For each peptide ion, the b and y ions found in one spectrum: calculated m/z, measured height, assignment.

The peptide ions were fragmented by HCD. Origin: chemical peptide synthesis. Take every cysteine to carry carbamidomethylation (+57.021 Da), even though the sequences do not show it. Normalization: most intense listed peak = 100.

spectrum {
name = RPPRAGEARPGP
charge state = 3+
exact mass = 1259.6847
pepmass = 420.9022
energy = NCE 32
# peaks
116.071|30.8 (y1), 173.092|20.4 (y2), 254.161|40.9 (b2), 270.145|33.6 (y3), 289.680|1.8 (b5^2+)
318.190|2.1 (b6^2+), 342.177|0.9 (y7^2+), 351.214|3.4 (b3), 382.712|16.9 (b7^2+), 418.230|15.6 (b8^2+)
426.246|5.6 (y4), 455.746|6.3 (y9^2+), 496.281|9.6 (b9^2+), 497.283|41.5 (y5), 504.273|89.2 (y10^2+)
552.799|100.0 (y11^2+), 626.326|9.0 (y6), 683.347|18.2 (y7), 754.384|19.0 (y8), 835.453|1.4 (b8)
1007.538|1.0 (y10)
}

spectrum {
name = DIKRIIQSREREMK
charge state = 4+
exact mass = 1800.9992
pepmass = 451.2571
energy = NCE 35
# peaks
147.113|29.7 (y1), 229.118|6.5 (b2), 257.161|2.1 (b4^2+), 278.153|1.7 (y2), 482.605|46.9 (y11^3+)
508.958|2.8 (b12^3+), 525.303|100.0 (y12^3+), 532.269|6.5 (y8^2+), 562.998|11.1 (y13^3+), 588.811|4.8 (y9^2+)
645.353|4.9 (y10^2+), 848.441|2.5 (y6)
}

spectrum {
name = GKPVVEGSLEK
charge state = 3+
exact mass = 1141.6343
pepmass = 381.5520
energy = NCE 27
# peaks
147.113|26.1 (y1), 186.124|24.7 (b2), 238.639|7.1 (y4^2+), 267.150|3.6 (y5^2+), 276.155|32.3 (y2)
283.176|3.3 (b3), 382.245|100.0 (b4), 389.239|18.6 (y3), 476.271|15.1 (y4), 481.313|32.7 (b5)
533.293|85.0 (y5), 662.336|64.6 (y6), 667.377|2.8 (b7), 761.404|8.5 (y7)
}

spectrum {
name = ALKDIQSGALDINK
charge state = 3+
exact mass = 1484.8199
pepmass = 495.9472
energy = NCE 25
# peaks
147.113|4.9 (y1), 185.128|20.0 (b2), 261.156|17.7 (y2), 271.171|1.5 (b5^2+), 301.679|18.7 (y5^2+)
313.223|1.3 (b3), 335.200|24.5 (b6^2+), 337.198|5.7 (y6^2+), 365.708|3.8 (y7^2+), 374.240|23.2 (y3)
378.716|8.5 (b7^2+), 407.227|6.6 (b8^2+), 409.224|12.8 (y8^2+), 428.250|14.5 (b4), 442.745|6.3 (b9^2+)
473.254|2.5 (y9^2+), 489.267|65.3 (y4), 499.287|0.7 (b10^2+), 541.334|32.9 (b5), 556.801|1.3 (b11^2+)
602.351|81.0 (y5), 651.357|59.0 (y12^2+), 669.393|21.4 (b6), 673.388|38.5 (y6), 707.899|9.6 (y13^2+)
730.409|52.8 (y7), 756.425|6.1 (b7), 813.446|12.0 (b8), 817.441|100.0 (y8), 884.484|14.4 (b9)
945.500|0.4 (y9), 1112.595|1.3 (b11), 1173.611|1.1 (y11)
}

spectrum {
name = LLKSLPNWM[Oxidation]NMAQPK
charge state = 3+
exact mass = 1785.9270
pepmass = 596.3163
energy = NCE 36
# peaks
147.113|16.2 (y1), 227.175|7.3 (b2), 244.166|100.0 (y2), 355.270|2.2 (b3), 372.224|5.2 (y3)
442.302|11.2 (b4), 443.261|17.7 (y4), 555.386|21.3 (b5), 574.302|8.7 (y5), 616.781|5.4 (y10^2+)
688.345|30.3 (y6), 766.482|17.2 (b7), 772.392|6.1 (b13^2+), 835.380|16.3 (y7), 952.561|4.5 (b8)
1021.459|4.5 (y8), 1135.502|1.5 (y9)
}

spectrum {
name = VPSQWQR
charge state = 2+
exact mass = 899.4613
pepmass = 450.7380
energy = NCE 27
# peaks
175.119|2.0 (y1), 197.128|4.2 (b2), 284.160|0.6 (b3), 303.178|1.7 (y2), 309.161|0.4 (y4^2+)
352.677|0.8 (y5^2+), 401.204|100.0 (y6^2+), 412.219|0.6 (b4), 489.257|6.8 (y3), 598.298|0.2 (b5)
617.315|6.6 (y4), 704.347|25.3 (y5), 726.357|0.3 (b6), 801.400|15.0 (y6)
}

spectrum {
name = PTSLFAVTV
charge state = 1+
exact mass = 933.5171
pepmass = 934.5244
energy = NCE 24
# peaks
199.108|1.3 (b2), 219.134|0.9 (y2), 286.140|3.1 (b3), 389.239|0.3 (y4), 399.224|10.8 (b4)
536.308|4.4 (y5), 546.292|21.5 (b5), 617.329|59.5 (b6), 649.392|1.7 (y6), 716.398|100.0 (b7)
736.424|1.2 (y7), 817.445|32.6 (b8), 837.472|0.2 (y8)
}

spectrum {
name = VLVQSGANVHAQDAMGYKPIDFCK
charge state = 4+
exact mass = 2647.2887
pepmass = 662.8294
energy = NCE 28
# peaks
147.113|15.9 (y1), 213.160|100.0 (b2), 307.143|13.0 (y2), 312.228|12.4 (b3), 440.287|3.2 (b4)
454.212|21.3 (y3), 564.281|7.8 (y9^2+), 569.239|5.3 (y4), 594.276|8.3 (y15^3+), 629.802|8.9 (y10^2+)
656.332|11.8 (b19^3+), 665.313|16.1 (y17^3+), 665.320|16.1 (y11^2+), 688.992|4.9 (y18^3+), 708.000|33.4 (y19^3+)
737.010|91.7 (y20^3+), 761.378|3.3 (b15^2+), 779.376|38.8 (y6), 779.697|36.8 (y21^3+), 786.863|4.9 (y13^2+)
812.719|76.2 (y22^3+), 822.381|14.5 (y14^2+), 850.414|13.9 (y23^3+), 890.911|26.6 (y15^2+), 907.471|8.5 (y7)
940.445|3.6 (y16^2+), 997.467|4.2 (y17^2+), 1061.496|8.5 (y19^2+), 1105.012|46.9 (y20^2+), 1127.555|8.0 (y9)
1169.041|3.6 (y21^2+)
}

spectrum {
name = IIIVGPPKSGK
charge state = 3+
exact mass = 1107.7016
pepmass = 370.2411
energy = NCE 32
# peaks
147.113|2.5 (y1), 204.134|1.2 (y2), 227.175|31.0 (b2), 258.661|0.8 (y5^2+), 291.166|11.7 (y3)
307.187|19.6 (y6^2+), 335.698|22.8 (y7^2+), 385.232|11.0 (y8^2+), 419.261|4.3 (y4), 441.774|1.0 (y9^2+)
516.314|38.8 (y5), 613.367|42.8 (y6), 670.388|100.0 (y7), 769.457|41.5 (y8), 882.541|2.7 (y9)
}

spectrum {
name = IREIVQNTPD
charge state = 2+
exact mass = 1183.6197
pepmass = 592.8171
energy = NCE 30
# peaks
134.045|0.3 (y1), 231.098|100.0 (y2), 270.192|1.3 (b2), 306.197|0.6 (b5^2+), 332.145|6.2 (y3)
370.227|2.5 (b6^2+), 399.235|1.3 (b3), 427.248|3.7 (b7^2+), 446.188|0.3 (y4), 477.772|11.6 (b8^2+)
512.319|5.9 (b4), 526.298|0.3 (b9^2+), 574.247|0.6 (y5), 611.388|14.5 (b5), 673.315|0.2 (y6)
739.446|13.9 (b6), 853.489|11.8 (b7), 954.537|34.2 (b8), 1071.543|0.1 (y9)
}

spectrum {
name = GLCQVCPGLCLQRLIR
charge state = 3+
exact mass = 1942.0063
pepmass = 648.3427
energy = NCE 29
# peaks
171.113|7.4 (b2), 175.119|5.6 (y1), 331.143|12.7 (b3), 459.202|2.5 (b4), 479.784|2.1 (y7^2+)
558.270|3.4 (b5), 564.837|1.6 (y9^2+), 613.364|51.7 (y10^2+), 693.379|100.0 (y11^2+), 718.301|1.0 (b6)
742.913|79.2 (y12^2+), 806.942|62.7 (y13^2+), 886.958|52.6 (y14^2+)
}

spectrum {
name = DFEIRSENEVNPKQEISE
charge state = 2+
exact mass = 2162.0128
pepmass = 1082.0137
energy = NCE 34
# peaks
148.060|4.1 (y1), 235.092|9.2 (y2), 263.103|10.0 (b2), 348.177|2.8 (y3), 392.145|16.3 (b3)
505.229|3.1 (b4), 560.749|9.4 (b9^2+), 605.278|5.7 (y5), 661.330|11.8 (b5), 667.305|3.1 (b11^2+)
715.831|4.2 (b12^2+), 733.373|5.9 (y6), 829.903|3.1 (y14^2+), 830.425|36.4 (y7), 843.908|39.9 (b14^2+)
877.405|11.9 (b7), 886.445|5.8 (y15^2+), 908.429|43.1 (b15^2+), 944.468|6.9 (y8), 950.966|11.1 (y16^2+)
964.971|9.8 (b16^2+), 991.448|12.5 (b8), 1120.491|52.6 (b9), 1219.559|41.6 (b10), 1333.602|100.0 (b11)
1430.655|3.1 (b12), 1558.750|5.9 (b13)
}

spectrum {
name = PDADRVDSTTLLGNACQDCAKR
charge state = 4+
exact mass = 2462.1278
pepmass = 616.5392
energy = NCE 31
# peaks
175.119|51.7 (y1), 213.087|29.3 (b2), 267.644|13.1 (y4^2+), 278.130|3.1 (b5^2+), 284.124|5.7 (b3)
303.214|12.6 (y2), 325.158|7.4 (y5^2+), 374.251|18.0 (y3), 385.177|25.3 (b7^2+), 389.187|4.9 (y6^2+)
399.151|2.5 (b4), 428.693|15.4 (b8^2+), 431.533|3.4 (y11^3+), 469.203|40.6 (y7^2+), 479.217|23.5 (b9^2+)
504.721|38.7 (y8^2+), 529.741|42.7 (b10^2+), 534.282|51.9 (y4), 555.252|9.3 (b5), 561.743|28.5 (y9^2+)
586.283|22.0 (b11^2+), 590.253|100.0 (y10^2+), 642.825|7.5 (b12^2+), 646.795|78.0 (y11^2+), 649.309|62.0 (y5)
654.321|8.8 (b6), 671.336|10.7 (b13^2+), 703.337|17.4 (y12^2+), 727.344|7.7 (y19^3+), 728.357|7.3 (b14^2+)
751.023|11.3 (y20^3+), 753.861|11.9 (y13^2+), 763.876|9.4 (b15^2+), 769.348|20.8 (b7), 777.367|67.0 (y6)
789.366|14.6 (y21^3+), 856.380|12.5 (b8), 937.398|64.2 (y7), 957.427|13.4 (b9), 1008.435|24.3 (y8)
1058.475|32.3 (b10), 1122.478|6.8 (y9), 1171.559|26.2 (b11), 1179.499|32.1 (y10)
}

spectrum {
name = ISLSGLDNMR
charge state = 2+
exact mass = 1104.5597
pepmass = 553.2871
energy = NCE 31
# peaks
175.119|13.4 (y1), 201.123|44.0 (b2), 306.159|3.1 (y2), 420.202|13.9 (y3), 535.229|13.8 (y4)
648.313|10.7 (y5), 705.335|60.1 (y6), 792.367|100.0 (y7), 905.451|52.0 (y8), 992.483|63.6 (y9)
}